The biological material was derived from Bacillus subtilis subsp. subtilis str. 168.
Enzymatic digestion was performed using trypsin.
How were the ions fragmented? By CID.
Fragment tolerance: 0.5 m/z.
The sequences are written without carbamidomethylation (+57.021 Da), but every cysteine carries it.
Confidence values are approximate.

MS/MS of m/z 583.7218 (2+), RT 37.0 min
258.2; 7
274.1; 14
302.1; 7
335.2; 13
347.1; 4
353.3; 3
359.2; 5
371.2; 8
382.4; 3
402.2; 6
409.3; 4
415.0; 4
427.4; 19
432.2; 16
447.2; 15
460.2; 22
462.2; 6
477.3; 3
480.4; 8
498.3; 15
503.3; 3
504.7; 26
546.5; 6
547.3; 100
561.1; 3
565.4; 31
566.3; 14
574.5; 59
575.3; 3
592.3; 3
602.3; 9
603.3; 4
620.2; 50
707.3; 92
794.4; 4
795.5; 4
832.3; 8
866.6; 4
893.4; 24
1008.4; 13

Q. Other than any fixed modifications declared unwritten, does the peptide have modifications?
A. No modifications to list.

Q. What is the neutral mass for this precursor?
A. 1165.429 Da, i.e. (m/z − 1.00728) × 2.

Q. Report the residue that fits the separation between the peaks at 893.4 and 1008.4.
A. Gap 115.0: aspartate (D), residue mass 115.0.

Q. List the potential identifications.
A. SADWCPDCR
Assignment confidence: confident, 99%

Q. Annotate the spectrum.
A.
  547.3 y4+
  707.3 y5+
  574.5 prec-H2O++
  620.2 b5+
  504.7 y7++
  893.4 y6+
  460.2 b4+
  432.2 a4+ or y3-H2O+
  447.2 y6++
  274.1 b3+
  1008.4 y7+
  335.2 y2+
  602.3 b5-H2O+
  832.3 b7+
  603.3 b5-H2O+ 13C
  592.3 a5+

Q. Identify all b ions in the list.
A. b3, b4, b5 and b7.

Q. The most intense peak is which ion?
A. m/z 547.3 is assigned as y4+, that is, the last 4 residues (PDCR), charge 1+.

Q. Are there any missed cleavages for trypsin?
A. No.